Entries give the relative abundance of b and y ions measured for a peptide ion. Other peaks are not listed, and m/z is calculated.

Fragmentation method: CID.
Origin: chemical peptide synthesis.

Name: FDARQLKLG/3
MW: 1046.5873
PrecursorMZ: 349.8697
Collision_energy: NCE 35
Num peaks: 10
189.123 3 y2
245.624 2 b4²⁺
263.103 17 b2
309.653 1 b5²⁺
317.218 2 y3
357.735 2 y6²⁺
393.253 100 y7²⁺
430.302 2 y4
450.767 84 y8²⁺
486.785 2 b8²⁺

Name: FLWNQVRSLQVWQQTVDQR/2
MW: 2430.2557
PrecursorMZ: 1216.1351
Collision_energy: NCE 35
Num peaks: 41
418.204 4 y3
447.239 6 b3
517.273 4 y4
561.282 7 b4
580.296 2 y9²⁺
618.321 17 y5
636.846 4 b10²⁺
644.326 4 y10²⁺
686.380 6 b11²⁺
689.341 4 b5
700.868 7 y11²⁺
744.384 6 y12²⁺
746.379 19 y6
779.420 4 b12²⁺
788.409 28 b6
822.434 13 y13²⁺
843.449 9 b13²⁺
871.968 17 y14²⁺
874.438 37 y7
907.478 7 b14²⁺
935.998 31 y15²⁺
944.510 52 b7
958.002 7 b15²⁺
993.019 19 y16²⁺
1031.542 22 b8
1060.517 89 y8
1065.050 4 b17²⁺
1086.059 31 y17²⁺
1129.079 9 b18²⁺
1142.601 15 y18²⁺
1144.626 30 b9
1159.585 54 y9
1272.685 65 b10
1287.644 54 y10
1371.753 85 b11
1400.728 43 y11
1487.760 100 y12
1557.833 57 b12
1685.891 37 b13
1813.950 24 b14
1914.997 9 b15

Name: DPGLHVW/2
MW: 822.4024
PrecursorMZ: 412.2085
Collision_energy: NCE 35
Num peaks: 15
205.097 37 y1
213.087 30 b2
270.108 14 b3
277.658 1 y4²⁺
304.166 22 y2
306.169 10 y5²⁺
310.164 3 b6²⁺
354.695 100 y6²⁺
383.193 15 b4
441.224 27 y3
520.251 18 b5
554.309 15 y4
611.330 94 y5
619.320 53 b6
708.383 2 y6

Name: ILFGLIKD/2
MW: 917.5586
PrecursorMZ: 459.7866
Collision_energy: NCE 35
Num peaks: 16
134.045 2 y1
227.175 34 b2
262.140 7 y2
346.703 6 y6²⁺
374.244 7 b3
375.224 7 y3
393.268 33 b7²⁺
403.245 2 y7²⁺
431.265 5 b4
488.308 3 y4
544.349 9 b5
545.329 16 y5
657.433 29 b6
692.398 100 y6
785.528 14 b7
805.482 4 y7

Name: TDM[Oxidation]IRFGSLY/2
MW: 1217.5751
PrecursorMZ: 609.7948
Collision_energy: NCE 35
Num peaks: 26
182.081 9 y1
217.082 5 b2
295.165 20 y2
317.155 7 b5²⁺
364.117 17 b3
371.698 3 y6²⁺
382.197 5 y3
390.689 2 b6²⁺
419.200 2 b7²⁺
428.240 2 y7²⁺
439.219 5 y4
462.716 16 b8²⁺
477.201 13 b4
501.758 45 y8²⁺
519.258 100 b9²⁺
559.271 9 y9²⁺
586.287 45 y5
633.302 80 b5
742.388 61 y6
780.371 24 b6
837.392 20 b7
855.472 28 y7
924.424 64 b8
1002.508 20 y8
1037.508 68 b9
1117.535 1 y9

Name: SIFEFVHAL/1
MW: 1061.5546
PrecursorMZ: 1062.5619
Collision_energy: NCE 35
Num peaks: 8
340.198 10 y3
439.266 4 y4
586.335 4 y5
624.303 4 b5
723.371 6 b6
860.430 41 b7
862.446 5 y7
931.467 100 b8

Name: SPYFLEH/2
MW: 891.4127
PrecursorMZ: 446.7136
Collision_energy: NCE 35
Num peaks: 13
156.077 28 y1
185.092 20 b2
285.119 7 y2
348.155 16 b3
354.671 67 y5²⁺
398.203 35 y3
403.198 100 y6²⁺
495.224 8 b4
545.272 55 y4
608.308 4 b5
708.335 71 y5
737.350 9 b6
805.388 3 y6

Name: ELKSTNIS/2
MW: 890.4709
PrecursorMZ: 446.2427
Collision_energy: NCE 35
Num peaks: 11
219.134 12 y2
243.134 11 b2
333.177 3 y3
371.229 68 b3
381.721 2 y7²⁺
393.721 100 b7²⁺
434.225 6 y4
521.257 18 y5
649.352 11 y6
673.352 17 b6
786.436 11 b7

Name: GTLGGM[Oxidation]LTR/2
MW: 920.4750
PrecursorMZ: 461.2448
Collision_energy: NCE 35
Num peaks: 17
159.076 2 b2
175.119 7 y1
272.160 2 b3
276.167 6 y2
325.668 1 y6²⁺
329.182 6 b4
382.210 100 y7²⁺
386.203 2 b5
389.251 6 y3
432.734 3 y8²⁺
533.239 2 b6
536.286 4 y4
593.308 22 y5
646.323 3 b7
650.329 61 y6
747.371 4 b8
763.413 10 y7

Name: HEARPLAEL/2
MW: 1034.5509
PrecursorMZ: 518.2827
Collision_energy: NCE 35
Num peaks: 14
267.109 21 b2
296.154 2 b5²⁺
338.146 1 b3
352.696 7 b6²⁺
388.214 15 b7²⁺
452.735 100 b8²⁺
494.247 13 b4
542.318 6 y5
698.420 6 y6
704.384 4 b6
769.457 63 y7
775.421 12 b7
898.499 36 y8
904.464 8 b8

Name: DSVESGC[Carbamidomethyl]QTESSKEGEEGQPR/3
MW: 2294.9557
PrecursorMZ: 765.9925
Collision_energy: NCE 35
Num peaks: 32
272.172 4 y2
302.135 2 b3
431.177 7 b4
457.252 6 y4
515.252 5 y9²⁺
518.209 3 b5
558.768 5 y10²⁺
575.231 1 b6
586.294 7 y5
602.284 14 y11²⁺
666.805 4 y12²⁺
715.337 3 y6
717.329 17 y13²⁺
735.261 5 b7
772.358 8 y7
781.358 5 y14²⁺
791.320 4 b15²⁺
855.842 5 b16²⁺
861.373 14 y15²⁺
863.320 2 b8
889.884 48 y16²⁺
901.401 4 y8
920.363 7 b17²⁺
933.400 100 y17²⁺
948.874 1 b18²⁺
964.368 2 b9
997.921 96 y18²⁺
1012.903 8 b19²⁺
1029.496 2 y9
1047.456 10 y19²⁺
1093.410 3 b10
1267.474 1 b12